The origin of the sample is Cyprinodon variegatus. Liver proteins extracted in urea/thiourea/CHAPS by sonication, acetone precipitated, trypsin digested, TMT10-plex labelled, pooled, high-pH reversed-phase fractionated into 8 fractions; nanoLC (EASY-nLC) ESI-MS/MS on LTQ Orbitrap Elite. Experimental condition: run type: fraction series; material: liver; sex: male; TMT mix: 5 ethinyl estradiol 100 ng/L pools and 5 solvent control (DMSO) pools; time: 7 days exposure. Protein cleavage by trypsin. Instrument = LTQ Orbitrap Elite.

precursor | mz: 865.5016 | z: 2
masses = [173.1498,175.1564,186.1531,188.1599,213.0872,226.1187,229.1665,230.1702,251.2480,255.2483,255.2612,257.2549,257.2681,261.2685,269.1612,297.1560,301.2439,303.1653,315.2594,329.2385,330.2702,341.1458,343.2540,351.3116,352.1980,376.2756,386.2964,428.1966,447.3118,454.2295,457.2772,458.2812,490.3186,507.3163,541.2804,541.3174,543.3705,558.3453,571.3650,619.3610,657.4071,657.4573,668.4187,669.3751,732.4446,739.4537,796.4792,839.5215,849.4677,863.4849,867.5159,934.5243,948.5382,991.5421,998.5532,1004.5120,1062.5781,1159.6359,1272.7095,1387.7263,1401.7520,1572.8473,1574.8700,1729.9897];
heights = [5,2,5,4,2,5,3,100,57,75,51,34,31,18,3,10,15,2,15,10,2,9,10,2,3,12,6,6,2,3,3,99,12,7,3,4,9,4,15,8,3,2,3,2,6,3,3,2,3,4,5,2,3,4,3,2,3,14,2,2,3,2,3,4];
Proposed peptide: (tmt)-IDIPAGAMLENK(tmt)
Assignment confidence: confident
Mods: a TMT 6/10/11-plex tag on the N-terminus and a TMT 6/10/11-plex tag on K12
Elemental formula: C71[13C]8H134N16[15N]2O22S
Calculated mass: 1728.9850 Da
Mass error: +2.1 ppm
Bonds covered: 11 of 11
Order not shown by the fragments: none
Marked peaks:
- 226.1187: internal-PAG
- 230.1702: tag ion
- 297.1560: internal-PAGA
- 315.2594: a1
- 343.2540: b1
- 376.2756: y1
- 428.1966: internal-PAGAM
- 458.2812: b2
- 490.3186: y2
- 541.2804: internal-PAGAML
- 543.3705: a3
- 571.3650: b3
- 619.3610: y3
- 668.4187: b4
- 732.4446: y4
- 739.4537: b5
- 796.4792: b6
- 839.5215: a7
- 863.4849: y5
- 867.5159: b7
- 934.5243: y6
- 991.5421: y7
- 998.5532: b8
- 1062.5781: y8
- 1159.6359: y9
- 1272.7095: y10
- 1729.9897: precursor